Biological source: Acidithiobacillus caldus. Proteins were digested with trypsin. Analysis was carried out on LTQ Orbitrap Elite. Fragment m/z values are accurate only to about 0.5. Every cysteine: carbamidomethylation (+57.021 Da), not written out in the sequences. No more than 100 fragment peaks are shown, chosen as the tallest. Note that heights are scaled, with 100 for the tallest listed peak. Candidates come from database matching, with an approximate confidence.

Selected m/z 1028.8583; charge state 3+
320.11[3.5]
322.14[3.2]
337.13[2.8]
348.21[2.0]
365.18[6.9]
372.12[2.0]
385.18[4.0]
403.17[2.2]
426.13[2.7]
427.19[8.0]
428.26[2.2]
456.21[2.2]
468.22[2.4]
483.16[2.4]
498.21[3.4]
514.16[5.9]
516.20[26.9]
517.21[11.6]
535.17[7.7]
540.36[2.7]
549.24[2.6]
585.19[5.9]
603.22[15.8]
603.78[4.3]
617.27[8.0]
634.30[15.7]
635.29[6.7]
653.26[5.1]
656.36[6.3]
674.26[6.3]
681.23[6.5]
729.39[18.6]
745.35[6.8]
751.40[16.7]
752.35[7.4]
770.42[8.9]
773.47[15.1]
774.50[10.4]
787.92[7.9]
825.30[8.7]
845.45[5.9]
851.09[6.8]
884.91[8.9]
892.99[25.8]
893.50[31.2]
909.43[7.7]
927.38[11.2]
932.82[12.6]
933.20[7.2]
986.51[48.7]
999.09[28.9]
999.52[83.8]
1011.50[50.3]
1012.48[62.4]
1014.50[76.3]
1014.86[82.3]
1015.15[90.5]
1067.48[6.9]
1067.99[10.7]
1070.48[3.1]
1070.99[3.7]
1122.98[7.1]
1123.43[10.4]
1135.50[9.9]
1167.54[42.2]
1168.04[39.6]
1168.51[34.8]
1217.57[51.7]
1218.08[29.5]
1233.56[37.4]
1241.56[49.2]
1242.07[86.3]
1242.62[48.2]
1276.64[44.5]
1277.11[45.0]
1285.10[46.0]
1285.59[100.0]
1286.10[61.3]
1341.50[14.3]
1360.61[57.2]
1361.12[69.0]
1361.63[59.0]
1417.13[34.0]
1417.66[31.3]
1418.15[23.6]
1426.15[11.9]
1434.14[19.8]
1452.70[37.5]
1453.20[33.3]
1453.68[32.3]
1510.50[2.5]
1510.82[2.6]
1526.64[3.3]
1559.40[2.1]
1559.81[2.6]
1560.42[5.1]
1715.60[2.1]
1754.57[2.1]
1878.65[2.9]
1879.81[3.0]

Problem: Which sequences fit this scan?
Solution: {"[+43.0058]-HAISTVVPSRDVRLPLPEEEAAASPEAEA": "85%", "none of these": "15%"}

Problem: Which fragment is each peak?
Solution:
516.20 y5
603.22 y6
674.26 y7
745.35 y8
1510.82 y15
1167.54 y22^2
1217.57 y23^2
1361.12 y26^2
1417.13 y27^2
1452.70 y28^2
365.18 b3
751.40 b7
468.22 b9^2
603.78 b11^2
787.92 b14^2
893.50 b16^2
1070.48 b19^2
1135.50 b20^2
1242.07 b23^2
1285.59 b24^2
1434.14 b27^2
999.52 b28^3
498.21 y5-H2O
585.19 y6-H2O
656.36 y7-H2O
927.38 y10-H2O
535.17 b5-H2O
634.30 b6-H2O
337.13 a3
932.82 b17-H2O^2 or b26^3
517.21 y5 M+1
635.29 b6-H2O M+1
752.35 b7 M+1

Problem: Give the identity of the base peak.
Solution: At m/z 1285.59: b24^2, corresponding to the first 24 residues (HAISTVVPSRDVRLPLPEEEAAAS), charge 2+.

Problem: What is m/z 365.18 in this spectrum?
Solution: m/z 365.18 is b3: the first 3 residues (HAI), charge 1+.